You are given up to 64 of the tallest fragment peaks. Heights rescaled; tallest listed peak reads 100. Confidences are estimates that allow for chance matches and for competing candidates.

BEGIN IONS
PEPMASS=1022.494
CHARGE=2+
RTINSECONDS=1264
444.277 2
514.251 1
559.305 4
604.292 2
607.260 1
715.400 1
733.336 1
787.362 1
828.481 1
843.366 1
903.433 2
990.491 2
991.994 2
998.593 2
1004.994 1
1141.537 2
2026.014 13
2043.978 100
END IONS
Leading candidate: WMAEHM[Oxidation]LLLGIESPDGTK
P(correct): 45%
Other candidates: WM[Oxidation]AEHMLLLGIESPDGTK, probability 15%
The fragments leave the site open.
Measured neutral mass: 2042.973 Da
Interpreted peaks for the first candidate: 604.292 y6, 733.336 y7, 903.433 y9, 1141.537 b9, 2043.978 precursor

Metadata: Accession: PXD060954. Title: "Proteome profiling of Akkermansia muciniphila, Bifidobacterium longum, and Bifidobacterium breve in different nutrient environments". Species sampled: Akkermansia muciniphila ATCC BAA-835. Experimental condition: strain: ATCC BAA-835; treatment: monoculture; medium: BHI base medium; material: cell pellet; time: 24 h. Cleaved with trypsin. The peptides were measured on timsTOF Pro.